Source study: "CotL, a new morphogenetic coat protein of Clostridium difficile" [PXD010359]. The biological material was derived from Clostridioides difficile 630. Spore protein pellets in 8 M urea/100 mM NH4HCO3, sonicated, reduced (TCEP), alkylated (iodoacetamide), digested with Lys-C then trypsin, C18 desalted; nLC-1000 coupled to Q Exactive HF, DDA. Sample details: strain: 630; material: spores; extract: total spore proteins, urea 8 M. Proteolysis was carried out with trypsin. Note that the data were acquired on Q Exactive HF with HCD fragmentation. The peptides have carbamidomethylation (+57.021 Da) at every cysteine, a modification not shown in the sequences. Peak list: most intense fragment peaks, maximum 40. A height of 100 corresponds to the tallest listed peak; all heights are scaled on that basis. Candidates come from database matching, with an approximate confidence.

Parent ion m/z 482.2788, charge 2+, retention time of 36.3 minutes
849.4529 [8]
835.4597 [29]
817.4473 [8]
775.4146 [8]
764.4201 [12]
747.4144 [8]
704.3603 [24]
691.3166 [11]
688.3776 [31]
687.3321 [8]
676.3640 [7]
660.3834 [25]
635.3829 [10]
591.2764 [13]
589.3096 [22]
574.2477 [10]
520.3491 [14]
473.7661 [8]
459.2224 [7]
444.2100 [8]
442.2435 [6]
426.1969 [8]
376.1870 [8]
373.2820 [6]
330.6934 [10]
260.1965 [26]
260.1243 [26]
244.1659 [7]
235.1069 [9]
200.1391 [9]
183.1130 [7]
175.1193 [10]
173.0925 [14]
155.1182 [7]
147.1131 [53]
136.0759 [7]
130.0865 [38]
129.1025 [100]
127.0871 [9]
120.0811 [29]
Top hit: KAEN(+0.98)FIIK, 99%
Modified residues: deamidation on N4 | Elemental formula: C45H74N10O13 | Theoretical neutral mass: 962.5437 Da | Mass error: -0.7 ppm | Cleavages seen: 7 of 7 | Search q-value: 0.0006 | Organism: Clostridioides difficile | Neutral mass: 962.543 Da
Explained peaks: imm(F) at 120.0811 | y1-H2O at 129.1025 | y1-NH3 at 130.0865 | y1 at 147.1131 | b2-NH3 at 183.1130 | b2 at 200.1391 | y2 at 260.1965 | y3 at 373.2820 | internal N(+0.98)FI at 376.1870 | b4-H2O at 426.1969 | b4 at 444.2100 | precursor-NH3++ at 473.7661 | y4 at 520.3491 | b5-NH3 at 574.2477 | b5 at 591.2764 | y5 at 635.3829 | a6 at 676.3640 | b6-NH3 at 687.3321 | b6 at 704.3603 | y6 at 764.4201 | b7 at 817.4473 | y7 at 835.4597